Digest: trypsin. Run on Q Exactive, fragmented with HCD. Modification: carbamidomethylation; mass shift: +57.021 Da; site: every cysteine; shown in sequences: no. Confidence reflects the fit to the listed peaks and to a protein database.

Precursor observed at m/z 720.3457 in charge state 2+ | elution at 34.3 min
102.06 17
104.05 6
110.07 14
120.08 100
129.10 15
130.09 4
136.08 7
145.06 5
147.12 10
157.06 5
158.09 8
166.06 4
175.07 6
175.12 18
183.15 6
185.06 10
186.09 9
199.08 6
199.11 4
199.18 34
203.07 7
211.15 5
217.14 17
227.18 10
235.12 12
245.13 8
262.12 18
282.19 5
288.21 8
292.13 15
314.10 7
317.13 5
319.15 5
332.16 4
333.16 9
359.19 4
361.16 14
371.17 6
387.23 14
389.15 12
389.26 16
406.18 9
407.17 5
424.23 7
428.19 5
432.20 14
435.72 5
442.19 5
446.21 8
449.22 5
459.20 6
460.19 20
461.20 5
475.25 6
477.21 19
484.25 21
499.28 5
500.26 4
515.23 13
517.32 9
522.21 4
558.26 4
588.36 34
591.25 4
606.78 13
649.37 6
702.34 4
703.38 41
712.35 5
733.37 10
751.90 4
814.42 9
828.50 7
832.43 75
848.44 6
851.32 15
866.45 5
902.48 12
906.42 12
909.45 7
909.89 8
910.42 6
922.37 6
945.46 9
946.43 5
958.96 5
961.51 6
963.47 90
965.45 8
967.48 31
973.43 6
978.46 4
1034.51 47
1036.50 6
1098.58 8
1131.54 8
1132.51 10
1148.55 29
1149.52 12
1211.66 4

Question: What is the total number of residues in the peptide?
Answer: Its length is 13 residues.

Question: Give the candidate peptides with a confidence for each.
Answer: SGFNAMEDAQTLR
Certainty: 99%

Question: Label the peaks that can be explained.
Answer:
| m/z | ion |
|---|---|
| 120.08 | imm F |
| 963.47 | y8 |
| 832.43 | y7 |
| 1034.51 | y9 |
| 703.38 | y6 |
| 588.36 | y5 |
| 1148.55 | y10 |
| 460.19 | b5-NH3 |
| 477.21 | b5 |
| 262.12 | internal-FN |
| 175.12 | y1 |
| 102.06 | imm E |
| 389.26 | y3 |
| 292.13 | b3 |
| 389.15 | b4-NH3 |
| 517.32 | y4 |
| 945.46 | y8-H2O |
| 814.42 | y7-H2O |
| 406.18 | b4 |
| 333.16 | internal-FNA |
| 186.09 | internal-NA |
| 1131.54 | y10-NH3 |
| 288.21 | y2 |
| 158.09 | y1-NH3 |
| 104.05 | imm M |
| 459.20 | b5-H2O |
| 319.15 | internal-GFN |
| 317.13 | internal-NAM |
| 145.06 | b2 |
| 449.22 | a5 |

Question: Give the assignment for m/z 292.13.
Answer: m/z: 292.13 | Ion: b3 | Description: the first 3 residues (SGF), charge 1+

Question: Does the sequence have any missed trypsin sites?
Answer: No.

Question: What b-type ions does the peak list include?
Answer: b2, b3, b4 and b5.